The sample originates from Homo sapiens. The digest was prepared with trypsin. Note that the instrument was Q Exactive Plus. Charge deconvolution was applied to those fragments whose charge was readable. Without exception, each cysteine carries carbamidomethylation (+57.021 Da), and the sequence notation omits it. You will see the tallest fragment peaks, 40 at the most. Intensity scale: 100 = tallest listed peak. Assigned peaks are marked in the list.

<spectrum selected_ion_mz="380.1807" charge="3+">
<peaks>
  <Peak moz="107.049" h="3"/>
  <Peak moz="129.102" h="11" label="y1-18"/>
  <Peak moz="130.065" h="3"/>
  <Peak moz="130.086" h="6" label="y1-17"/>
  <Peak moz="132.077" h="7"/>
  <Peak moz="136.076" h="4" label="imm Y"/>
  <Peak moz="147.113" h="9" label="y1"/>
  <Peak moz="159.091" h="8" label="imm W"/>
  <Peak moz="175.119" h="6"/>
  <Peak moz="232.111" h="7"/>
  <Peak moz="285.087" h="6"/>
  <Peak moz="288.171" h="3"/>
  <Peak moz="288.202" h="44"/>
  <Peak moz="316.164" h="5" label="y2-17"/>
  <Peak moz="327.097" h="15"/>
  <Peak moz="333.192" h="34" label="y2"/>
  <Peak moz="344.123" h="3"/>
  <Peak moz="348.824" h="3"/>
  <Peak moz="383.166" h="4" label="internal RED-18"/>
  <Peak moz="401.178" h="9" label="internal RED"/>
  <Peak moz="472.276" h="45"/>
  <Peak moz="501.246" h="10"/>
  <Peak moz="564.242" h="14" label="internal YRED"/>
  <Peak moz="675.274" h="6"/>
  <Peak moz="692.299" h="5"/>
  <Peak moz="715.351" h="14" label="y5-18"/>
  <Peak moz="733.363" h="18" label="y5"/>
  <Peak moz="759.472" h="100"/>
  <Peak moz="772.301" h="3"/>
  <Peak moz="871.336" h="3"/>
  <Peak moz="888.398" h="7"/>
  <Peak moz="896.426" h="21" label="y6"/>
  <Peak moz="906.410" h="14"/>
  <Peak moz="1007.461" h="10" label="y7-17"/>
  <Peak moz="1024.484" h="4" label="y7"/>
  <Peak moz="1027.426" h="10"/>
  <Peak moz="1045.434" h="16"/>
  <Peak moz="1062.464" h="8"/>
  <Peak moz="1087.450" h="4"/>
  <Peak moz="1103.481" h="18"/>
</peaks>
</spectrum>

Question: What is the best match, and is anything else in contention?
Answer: NQYREDWK, 99%

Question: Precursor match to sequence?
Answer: Computed m/z 380.1807, giving 0.0 ppm error.

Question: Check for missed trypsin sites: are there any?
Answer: 1; cleavage was missed after R4.

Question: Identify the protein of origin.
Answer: DNA topoisomerase 1 (TOP1, P11387), residues 459 to 466.